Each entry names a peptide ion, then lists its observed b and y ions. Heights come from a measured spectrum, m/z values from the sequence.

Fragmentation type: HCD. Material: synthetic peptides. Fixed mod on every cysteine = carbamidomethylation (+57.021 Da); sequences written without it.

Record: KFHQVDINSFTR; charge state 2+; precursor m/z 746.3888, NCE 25
175.119;2.13 = y1
276.167;1.57 = y2
276.171;1.57 = b2
413.230;5.17 = b3
510.267;1.43 = y4
541.288;2.71 = b4
608.807;36.89 = y10²⁺
608.809;36.89 = b10²⁺
624.310;3.75 = y5
640.357;4.11 = b5
682.341;11.79 = y11²⁺
737.394;100.00 = y6
755.383;4.66 = b6
852.421;7.23 = y7
951.489;11.52 = y8
1079.548;12.62 = y9
1216.607;4.81 = y10
1216.611;4.81 = b10
1317.659;1.53 = b11
1363.675;1.40 = y11

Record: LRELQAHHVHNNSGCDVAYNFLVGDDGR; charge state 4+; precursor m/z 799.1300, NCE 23
175.119;1.86 = y1
232.140;13.50 = y2
347.167;9.67 = y3
366.188;2.06 = y7²⁺
439.722;1.72 = y8²⁺
462.194;10.39 = y4
519.216;89.94 = y5
542.804;1.65 = b9²⁺
578.275;2.31 = y10²⁺
585.281;3.01 = b15³⁺
611.334;2.67 = b10²⁺
618.284;100.00 = y6
623.624;80.42 = b16³⁺
640.378;1.36 = b5
656.647;44.80 = b17³⁺
668.355;1.92 = b11²⁺
680.326;60.60 = b18³⁺
725.377;5.82 = b12²⁺
731.368;61.04 = y7
734.680;15.54 = b19³⁺
768.893;3.25 = b13²⁺
772.694;71.14 = b20³⁺
797.403;3.79 = b14²⁺
821.717;64.01 = b21³⁺
848.474;1.78 = b7
859.412;7.39 = b22³⁺
877.419;3.47 = b15²⁺
878.437;31.13 = y8
892.435;5.13 = b23³⁺
934.932;30.52 = b16²⁺
975.443;4.85 = y26³⁺
984.466;23.36 = b17²⁺
992.480;28.86 = y9
1019.985;53.61 = b18²⁺
1084.601;2.99 = b9
1101.516;16.41 = b19²⁺
1155.543;17.87 = y10
1158.538;22.95 = b20²⁺
1221.660;1.58 = b10
1226.580;9.78 = y11
1232.072;16.28 = b21²⁺
1288.614;3.70 = b22²⁺
1325.648;2.12 = y12

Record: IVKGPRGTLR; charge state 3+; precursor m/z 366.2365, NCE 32
175.119;15.45 = y1
213.160;2.12 = b2
288.203;0.70 = y2
350.217;3.12 = y6²⁺
378.727;22.64 = y7²⁺
389.251;0.57 = y3
442.775;100.00 = y8²⁺
446.272;5.13 = y4
492.309;77.73 = y9²⁺
699.426;0.53 = y6
756.448;0.64 = y7
809.499;1.77 = b8

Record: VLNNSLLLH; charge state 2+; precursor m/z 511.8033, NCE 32
156.077;65.23 = y1
213.160;48.95 = b2
269.161;45.51 = y2
327.203;7.22 = b3
348.706;0.79 = y6²⁺
382.245;30.15 = y3
405.727;2.19 = y7²⁺
441.246;1.78 = b4
462.269;5.34 = y8²⁺
495.329;17.61 = y4
528.278;1.56 = b5
582.361;25.46 = y5
641.362;0.75 = b6
696.404;31.18 = y6
810.447;100.00 = y7
923.531;20.50 = y8

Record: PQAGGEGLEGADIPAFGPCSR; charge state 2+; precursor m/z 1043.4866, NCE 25
175.119;3.69 = y1
226.119;23.22 = b2
262.151;1.95 = y2
297.156;16.37 = b3
354.177;5.02 = b4
411.199;3.16 = b5
422.182;0.61 = y3
519.234;8.81 = y4
540.241;16.36 = b6
576.256;31.52 = y5
597.263;4.45 = b7
710.347;9.64 = b8
723.324;11.40 = y6
794.361;4.41 = y7
839.389;19.56 = b9
891.414;100.00 = y8
895.412;0.98 = y18²⁺
896.411;3.77 = b10
930.931;5.58 = y19²⁺
967.448;5.95 = b11
994.960;2.32 = y20²⁺
1004.498;25.78 = y9
1082.475;22.78 = b12
1119.525;9.03 = y10
1190.562;5.10 = y11
1195.559;31.76 = b13
1247.584;19.90 = y12
1292.612;0.85 = b14
1363.649;3.58 = b15
1376.626;10.54 = y13
1489.710;3.27 = y14
1510.717;6.46 = b16
1546.732;9.06 = y15
1567.739;1.35 = b17
1675.774;1.16 = y16
1732.796;1.09 = y17
1789.817;2.75 = y18
1860.854;3.92 = y19

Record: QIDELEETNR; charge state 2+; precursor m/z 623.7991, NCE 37
175.119;33.06 = y1
242.150;8.58 = b2
289.162;13.79 = y2
357.177;2.83 = b3
381.193;0.34 = y6²⁺
390.210;46.53 = y3
486.219;2.15 = b4
503.228;0.67 = y8²⁺
519.252;65.09 = y4
648.295;94.68 = y5
761.379;65.77 = y6
890.421;35.08 = y7
1005.448;100.00 = y8
1118.532;8.22 = y9

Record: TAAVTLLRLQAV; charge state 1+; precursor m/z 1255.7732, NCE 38
173.092;52.69 = b2
244.129;100.00 = b3
343.198;45.48 = b4
444.245;35.30 = b5
557.329;50.59 = b6
586.367;15.41 = y5
670.413;13.42 = b7
699.451;14.69 = y6
826.515;43.46 = b8

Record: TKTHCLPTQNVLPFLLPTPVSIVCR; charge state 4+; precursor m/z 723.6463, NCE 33
175.119;34.08 = y1
415.731;55.32 = y7²⁺
434.218;13.28 = y3
497.598;8.22 = b13³⁺
514.781;11.73 = y9²⁺
547.302;14.78 = y4
571.324;12.35 = y10²⁺
591.290;14.87 = b10²⁺
634.334;69.14 = y5
640.824;46.90 = b11²⁺
697.366;59.28 = b12²⁺
733.403;21.63 = y6
741.371;12.77 = b6
745.893;14.81 = b13²⁺
819.427;54.83 = b14²⁺
830.455;100.00 = y7
875.969;32.35 = b15²⁺
931.503;20.21 = y8
932.511;26.76 = b16²⁺
1028.556;97.07 = y9
1280.642;10.97 = b11
1393.726;22.42 = b12

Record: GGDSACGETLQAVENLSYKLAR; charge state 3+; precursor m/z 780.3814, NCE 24
115.050;2.84 = b2
175.119;2.14 = y1
230.077;9.89 = b3
246.156;1.98 = y2
317.109;11.95 = b4
359.240;1.69 = y3
369.219;1.30 = y6²⁺
388.146;22.19 = b5
482.782;2.80 = y8²⁺
487.335;1.72 = y4
547.304;3.24 = y9²⁺
548.177;10.65 = b6
596.838;2.39 = y10²⁺
605.198;2.03 = b7
632.356;9.33 = y11²⁺
650.398;1.77 = y5
696.386;12.25 = y12²⁺
734.241;3.88 = b8
737.430;5.08 = y6
752.928;9.51 = y13²⁺
803.452;24.95 = y14²⁺
835.289;2.13 = b9
850.515;2.16 = y7
867.973;12.59 = y15²⁺
896.484;92.72 = y16²⁺
976.499;100.00 = y17²⁺
1012.018;32.91 = y18²⁺
1055.533;9.64 = y19²⁺
1093.600;6.09 = y9
1192.668;2.34 = y10
1263.706;3.35 = y11
1391.764;2.16 = y12

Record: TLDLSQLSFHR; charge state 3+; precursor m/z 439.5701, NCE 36
156.593;1.39 = y2²⁺
175.119;58.74 = y1
215.139;19.76 = b2
230.127;5.40 = y3²⁺
273.643;2.05 = y4²⁺
312.178;26.34 = y2
330.166;16.20 = b3
437.730;3.02 = y7²⁺
459.246;31.01 = y3
494.272;2.63 = y8²⁺
546.278;100.00 = y4
659.362;70.36 = y5
787.421;22.62 = y6
874.453;51.03 = y7
987.537;2.59 = y8
1102.564;2.16 = y9